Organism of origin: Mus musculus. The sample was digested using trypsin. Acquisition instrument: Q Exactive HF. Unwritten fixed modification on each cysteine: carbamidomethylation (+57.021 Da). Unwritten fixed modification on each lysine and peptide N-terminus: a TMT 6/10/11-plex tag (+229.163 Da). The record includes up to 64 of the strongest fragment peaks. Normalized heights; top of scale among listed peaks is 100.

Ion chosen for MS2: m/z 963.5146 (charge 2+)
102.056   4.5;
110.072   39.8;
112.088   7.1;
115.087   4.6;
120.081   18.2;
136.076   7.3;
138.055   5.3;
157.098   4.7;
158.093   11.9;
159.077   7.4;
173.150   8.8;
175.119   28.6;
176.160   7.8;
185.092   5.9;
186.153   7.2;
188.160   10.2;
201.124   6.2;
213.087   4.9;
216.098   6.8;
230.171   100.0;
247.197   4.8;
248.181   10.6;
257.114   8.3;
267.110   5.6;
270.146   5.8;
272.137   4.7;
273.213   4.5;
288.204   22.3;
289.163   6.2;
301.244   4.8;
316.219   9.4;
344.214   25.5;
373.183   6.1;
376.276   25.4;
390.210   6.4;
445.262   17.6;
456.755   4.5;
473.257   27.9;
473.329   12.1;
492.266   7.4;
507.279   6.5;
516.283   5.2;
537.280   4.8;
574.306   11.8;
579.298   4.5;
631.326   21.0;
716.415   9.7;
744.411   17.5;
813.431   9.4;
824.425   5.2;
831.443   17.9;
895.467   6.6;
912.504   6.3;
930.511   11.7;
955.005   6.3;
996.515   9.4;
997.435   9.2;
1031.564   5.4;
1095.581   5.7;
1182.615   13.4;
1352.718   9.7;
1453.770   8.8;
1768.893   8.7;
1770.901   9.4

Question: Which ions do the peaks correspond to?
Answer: 175.119 (y1), 289.163 (y3), 390.210 (y4), 537.280 (y5), 824.425 (y8), 895.467 (y9), 996.515 (y10), 1095.581 (y11), 1182.615 (y12), 1352.718 (y14), 1453.770 (y15), 344.214 (b1), 473.257 (b2), 574.306 (b3), 631.326 (b4), 744.411 (b5), 831.443 (b6), 930.511 (b7), 1031.564 (b8), 158.093 (y1-NH3), 272.137 (y3-NH3), 373.183 (y4-NH3), 813.431 (b6-H2O), 912.504 (b7-H2O), 316.219 (a1), 445.262 (a2), 716.415 (a5), 955.005 (precursor-NH3++), 159.077 (internal TG), 201.124 (internal LS), 216.098 (internal TGG), 102.056 (imm E), 112.088 (imm R-NH3), 120.081 (imm F), 230.171 (tag ion)

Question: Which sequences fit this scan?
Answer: NETGLSVTASSLFTGGR
Chance of being right: 0.99